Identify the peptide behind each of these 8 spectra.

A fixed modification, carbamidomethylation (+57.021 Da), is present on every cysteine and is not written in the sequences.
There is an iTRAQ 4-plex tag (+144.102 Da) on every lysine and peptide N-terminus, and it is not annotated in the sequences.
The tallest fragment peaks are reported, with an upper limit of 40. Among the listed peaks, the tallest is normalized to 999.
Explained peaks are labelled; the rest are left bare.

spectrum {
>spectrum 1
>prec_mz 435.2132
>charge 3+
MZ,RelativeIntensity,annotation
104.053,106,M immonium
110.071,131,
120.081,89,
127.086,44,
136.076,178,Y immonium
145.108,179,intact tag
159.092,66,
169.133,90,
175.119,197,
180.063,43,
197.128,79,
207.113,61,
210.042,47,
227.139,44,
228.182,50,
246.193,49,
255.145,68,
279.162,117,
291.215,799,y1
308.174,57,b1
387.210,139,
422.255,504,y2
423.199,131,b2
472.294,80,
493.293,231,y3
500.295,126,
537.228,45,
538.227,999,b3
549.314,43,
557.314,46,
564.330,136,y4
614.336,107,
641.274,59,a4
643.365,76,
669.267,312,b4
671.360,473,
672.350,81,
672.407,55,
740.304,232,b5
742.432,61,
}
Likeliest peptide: YDDMAAAMK
Assignment confidence: 0.99
Formula: C50[13C]6H90N12[15N]2O17S2
Monoisotopic mass: 1302.6192 Da
Intensity explained: 61%
Neutral mass: 1302.618 Da

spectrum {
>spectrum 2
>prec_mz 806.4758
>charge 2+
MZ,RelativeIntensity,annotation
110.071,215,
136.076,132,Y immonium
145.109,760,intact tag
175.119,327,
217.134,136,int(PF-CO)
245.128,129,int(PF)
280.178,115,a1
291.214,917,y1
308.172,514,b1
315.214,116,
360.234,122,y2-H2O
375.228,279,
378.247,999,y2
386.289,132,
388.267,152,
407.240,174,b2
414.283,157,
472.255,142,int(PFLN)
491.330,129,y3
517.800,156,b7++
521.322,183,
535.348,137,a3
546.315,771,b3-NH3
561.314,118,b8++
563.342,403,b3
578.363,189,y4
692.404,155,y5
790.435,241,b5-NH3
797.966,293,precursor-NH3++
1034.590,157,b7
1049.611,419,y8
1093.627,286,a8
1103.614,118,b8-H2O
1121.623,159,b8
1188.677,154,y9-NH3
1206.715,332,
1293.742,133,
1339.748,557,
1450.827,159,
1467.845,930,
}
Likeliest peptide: YVRPFLNSISK
Assignment confidence: 0.99
Formula: C70[13C]6H122N18[15N]2O18
Monoisotopic mass: 1610.9388 Da
Intensity explained: 69%
Protein's organism: Mus musculus
Neutral mass: 1610.937 Da

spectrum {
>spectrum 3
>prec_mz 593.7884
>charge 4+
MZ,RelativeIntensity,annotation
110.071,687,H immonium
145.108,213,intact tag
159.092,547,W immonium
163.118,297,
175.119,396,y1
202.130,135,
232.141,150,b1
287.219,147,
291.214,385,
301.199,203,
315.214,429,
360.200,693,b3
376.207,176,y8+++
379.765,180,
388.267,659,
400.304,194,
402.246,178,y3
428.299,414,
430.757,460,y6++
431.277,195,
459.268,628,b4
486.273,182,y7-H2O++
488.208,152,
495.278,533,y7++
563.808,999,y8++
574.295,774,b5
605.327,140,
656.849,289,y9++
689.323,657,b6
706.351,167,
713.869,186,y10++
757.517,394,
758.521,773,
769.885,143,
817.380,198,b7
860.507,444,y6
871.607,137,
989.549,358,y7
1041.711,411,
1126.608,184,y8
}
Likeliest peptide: SAGVDDQENWHEGKENIR
Assignment confidence: 0.90
Formula: C94[13C]6H154N30[15N]2O35
Monoisotopic mass: 2371.1396 Da
Intensity explained: 62%
Protein's organism: Mus musculus
Neutral mass: 2371.124 Da

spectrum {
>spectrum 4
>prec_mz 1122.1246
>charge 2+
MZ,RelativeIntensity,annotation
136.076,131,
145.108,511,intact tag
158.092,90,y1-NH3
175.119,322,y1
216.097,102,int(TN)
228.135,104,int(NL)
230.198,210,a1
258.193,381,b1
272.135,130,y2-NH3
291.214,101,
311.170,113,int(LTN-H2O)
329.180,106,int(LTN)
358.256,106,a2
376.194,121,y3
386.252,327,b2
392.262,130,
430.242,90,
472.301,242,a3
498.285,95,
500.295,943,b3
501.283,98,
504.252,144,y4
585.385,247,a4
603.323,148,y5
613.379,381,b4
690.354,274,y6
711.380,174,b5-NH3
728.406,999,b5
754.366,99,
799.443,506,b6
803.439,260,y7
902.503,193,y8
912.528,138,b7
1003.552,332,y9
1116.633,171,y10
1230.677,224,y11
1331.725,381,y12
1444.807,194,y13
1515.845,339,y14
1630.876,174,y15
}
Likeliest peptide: LQNLDALTNLTVLSVQSNR
Assignment confidence: 0.99
Formula: C93[13C]3H167N28[15N]O32
Monoisotopic mass: 2242.2403 Da
Intensity explained: 92%
Protein's organism: Mus musculus
Neutral mass: 2242.235 Da

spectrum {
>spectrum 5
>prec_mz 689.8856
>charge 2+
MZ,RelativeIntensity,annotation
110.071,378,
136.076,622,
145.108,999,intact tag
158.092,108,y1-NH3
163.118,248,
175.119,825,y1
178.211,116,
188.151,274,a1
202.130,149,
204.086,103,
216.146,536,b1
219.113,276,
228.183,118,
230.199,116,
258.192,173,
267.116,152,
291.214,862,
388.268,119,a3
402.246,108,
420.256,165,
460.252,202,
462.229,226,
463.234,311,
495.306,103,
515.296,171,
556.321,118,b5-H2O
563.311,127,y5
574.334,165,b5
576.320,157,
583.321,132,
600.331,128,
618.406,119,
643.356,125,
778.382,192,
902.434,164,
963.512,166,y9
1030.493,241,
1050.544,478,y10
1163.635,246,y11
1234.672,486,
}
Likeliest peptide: AISGTLESSTIR
Assignment confidence: 0.99
Formula: C55[13C]3H103N16[15N]O21
Monoisotopic mass: 1377.7585 Da
Intensity explained: 40%
Protein's organism: Mus musculus
Neutral mass: 1377.757 Da

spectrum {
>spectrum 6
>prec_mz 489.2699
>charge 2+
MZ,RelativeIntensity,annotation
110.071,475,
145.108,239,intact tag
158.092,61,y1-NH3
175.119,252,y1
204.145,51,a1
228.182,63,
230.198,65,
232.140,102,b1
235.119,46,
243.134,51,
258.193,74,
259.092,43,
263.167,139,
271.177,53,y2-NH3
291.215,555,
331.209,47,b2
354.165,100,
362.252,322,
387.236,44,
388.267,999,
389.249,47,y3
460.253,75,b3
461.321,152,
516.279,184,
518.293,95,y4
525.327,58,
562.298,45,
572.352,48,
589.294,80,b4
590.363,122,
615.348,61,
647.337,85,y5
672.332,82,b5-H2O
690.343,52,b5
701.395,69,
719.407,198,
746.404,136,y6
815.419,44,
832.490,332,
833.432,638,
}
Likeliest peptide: SVEETLR
Assignment confidence: 0.99
Formula: C38[13C]3H72N11[15N]O15
Monoisotopic mass: 976.5311 Da
Intensity explained: 23%
Neutral mass: 976.525 Da

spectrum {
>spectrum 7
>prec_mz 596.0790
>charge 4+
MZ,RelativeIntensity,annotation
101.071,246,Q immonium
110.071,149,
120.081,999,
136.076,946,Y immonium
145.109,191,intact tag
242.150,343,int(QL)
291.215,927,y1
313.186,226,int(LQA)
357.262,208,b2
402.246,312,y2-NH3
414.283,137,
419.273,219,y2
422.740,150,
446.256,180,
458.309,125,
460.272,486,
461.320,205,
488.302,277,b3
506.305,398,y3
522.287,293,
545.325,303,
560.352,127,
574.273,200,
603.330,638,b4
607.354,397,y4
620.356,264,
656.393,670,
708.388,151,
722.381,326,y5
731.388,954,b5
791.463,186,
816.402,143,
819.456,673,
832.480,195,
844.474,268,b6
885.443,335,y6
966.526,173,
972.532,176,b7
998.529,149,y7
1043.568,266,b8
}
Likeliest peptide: VLMDQLQALQVLYDTSQK
Assignment confidence: 0.99
Formula: C100[13C]6H177N25[15N]2O32S
Monoisotopic mass: 2380.2916 Da
Intensity explained: 57%
Protein's organism: Mus musculus
Neutral mass: 2380.287 Da

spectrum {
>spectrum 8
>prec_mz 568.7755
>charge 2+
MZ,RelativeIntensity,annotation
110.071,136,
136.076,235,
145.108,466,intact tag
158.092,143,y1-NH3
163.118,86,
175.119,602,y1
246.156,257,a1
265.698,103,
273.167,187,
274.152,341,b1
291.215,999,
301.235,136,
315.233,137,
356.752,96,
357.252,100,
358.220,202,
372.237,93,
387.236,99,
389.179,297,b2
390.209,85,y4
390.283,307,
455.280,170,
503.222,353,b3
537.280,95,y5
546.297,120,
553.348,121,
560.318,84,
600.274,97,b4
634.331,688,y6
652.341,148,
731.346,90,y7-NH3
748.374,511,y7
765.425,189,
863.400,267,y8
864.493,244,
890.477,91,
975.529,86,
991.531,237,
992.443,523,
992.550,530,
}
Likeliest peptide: EDNPFAGSR
Assignment confidence: 0.99
Formula: C45[13C]3H73N14[15N]O17
Monoisotopic mass: 1135.5380 Da
Intensity explained: 44%
Protein's organism: Mus musculus
Neutral mass: 1135.536 Da

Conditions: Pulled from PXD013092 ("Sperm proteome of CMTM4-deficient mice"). Sample source (organism): Mus musculus. Sample conditions: material: sperm; itraq mix: Cmtm4 knockout and wild type. Proteins were digested with trypsin. The mass spectrometer used for acquisition was Q Exactive.